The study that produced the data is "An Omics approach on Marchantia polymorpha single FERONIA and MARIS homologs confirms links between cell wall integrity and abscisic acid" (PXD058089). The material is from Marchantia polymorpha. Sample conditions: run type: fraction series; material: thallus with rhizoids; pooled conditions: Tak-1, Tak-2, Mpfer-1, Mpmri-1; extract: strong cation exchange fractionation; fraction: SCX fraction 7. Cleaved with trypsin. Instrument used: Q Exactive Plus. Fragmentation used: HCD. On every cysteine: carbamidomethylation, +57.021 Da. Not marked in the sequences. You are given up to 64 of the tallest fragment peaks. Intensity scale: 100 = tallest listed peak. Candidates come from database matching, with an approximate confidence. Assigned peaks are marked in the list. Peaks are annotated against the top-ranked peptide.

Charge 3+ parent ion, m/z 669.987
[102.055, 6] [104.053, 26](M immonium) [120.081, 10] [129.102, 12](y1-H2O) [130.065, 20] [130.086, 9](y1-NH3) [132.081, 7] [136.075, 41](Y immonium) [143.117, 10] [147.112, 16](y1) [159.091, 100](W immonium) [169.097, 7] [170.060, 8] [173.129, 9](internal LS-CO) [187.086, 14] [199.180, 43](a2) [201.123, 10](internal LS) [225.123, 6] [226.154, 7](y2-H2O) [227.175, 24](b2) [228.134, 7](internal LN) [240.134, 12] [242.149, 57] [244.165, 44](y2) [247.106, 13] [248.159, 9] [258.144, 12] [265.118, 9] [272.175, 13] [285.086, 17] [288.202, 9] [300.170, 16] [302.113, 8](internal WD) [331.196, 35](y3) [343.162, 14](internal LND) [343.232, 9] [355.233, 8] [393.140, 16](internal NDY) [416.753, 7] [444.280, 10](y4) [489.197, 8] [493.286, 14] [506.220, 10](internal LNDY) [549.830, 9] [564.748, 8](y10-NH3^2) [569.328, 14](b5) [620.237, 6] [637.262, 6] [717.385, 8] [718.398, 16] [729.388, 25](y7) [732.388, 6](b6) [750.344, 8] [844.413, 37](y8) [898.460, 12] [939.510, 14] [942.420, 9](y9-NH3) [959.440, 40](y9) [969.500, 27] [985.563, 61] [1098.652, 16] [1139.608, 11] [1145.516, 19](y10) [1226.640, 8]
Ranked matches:
1) LILNDYMWDDGNNLSPK 99%
Formula: C89H134N22O29S; Calculated monoisotopic mass: 2006.9408 Da; Intensity explained: 54%; Cleavages seen: 11 of 16; Residues the ladder does not order: L3-D5, G11-N13